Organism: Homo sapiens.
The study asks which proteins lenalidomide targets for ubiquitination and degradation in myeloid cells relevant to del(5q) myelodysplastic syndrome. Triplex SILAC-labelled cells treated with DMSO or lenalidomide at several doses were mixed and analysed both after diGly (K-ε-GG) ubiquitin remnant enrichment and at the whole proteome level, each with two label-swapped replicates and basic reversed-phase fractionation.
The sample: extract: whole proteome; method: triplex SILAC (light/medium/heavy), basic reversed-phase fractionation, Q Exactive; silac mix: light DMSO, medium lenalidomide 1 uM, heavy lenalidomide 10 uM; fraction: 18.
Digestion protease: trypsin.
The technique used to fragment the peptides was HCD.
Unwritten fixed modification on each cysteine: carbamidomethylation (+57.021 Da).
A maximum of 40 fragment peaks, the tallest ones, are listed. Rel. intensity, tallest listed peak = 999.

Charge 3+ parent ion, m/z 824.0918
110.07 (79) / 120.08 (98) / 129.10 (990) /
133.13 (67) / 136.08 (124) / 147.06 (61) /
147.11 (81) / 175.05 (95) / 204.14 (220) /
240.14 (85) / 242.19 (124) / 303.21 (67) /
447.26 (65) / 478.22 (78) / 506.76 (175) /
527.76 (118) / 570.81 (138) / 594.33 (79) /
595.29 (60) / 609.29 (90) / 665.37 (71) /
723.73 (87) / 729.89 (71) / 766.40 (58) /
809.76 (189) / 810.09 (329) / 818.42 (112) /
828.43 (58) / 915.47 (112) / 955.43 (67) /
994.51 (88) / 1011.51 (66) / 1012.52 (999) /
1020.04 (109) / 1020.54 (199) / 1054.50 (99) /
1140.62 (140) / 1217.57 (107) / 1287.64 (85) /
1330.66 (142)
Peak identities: {"147.11": "y1", "204.14": "y2", "303.21": "y3", "447.26": "y5", "594.33": "y6", "665.37": "y7", "828.43": "y8", "915.47": "y9", "1012.52": "y10", "506.76": "y10 2+", "1140.62": "y11", "570.81": "y11 2+", "1020.04": "y19 2+", "175.05": "b1", "955.43": "b8", "478.22": "b8 2+", "1054.50": "b9", "527.76": "b9 2+", "1217.57": "b10", "609.29": "b10 2+", "1330.66": "b11", "729.89": "b12 2+", "129.10": "y1-H2O", "994.51": "y10-H2O", "147.06": "a1", "818.42": "precursor-NH3 3+", "242.19": "internal LK", "110.07": "immonium H", "120.08": "immonium F", "136.08": "immonium Y", "1020.54": "y19 2+ M+1"}
Sequence: [Carbamyl]-MEKGEHSIVYLKPSYAFGSVGK [secure]
Modified residues: carbamylation on the N-terminus
Elemental formula: C112H172N28O33S
Precursor mass error: +7.0 ppm
Source protein: Peptidyl-prolyl cis-trans isomerase FKBP4 (FKBP4, Q02790)
Position in protein: 211-232
Species: Homo sapiens
Stretches of unproven order: E2-K3, G4-I8, G18-S19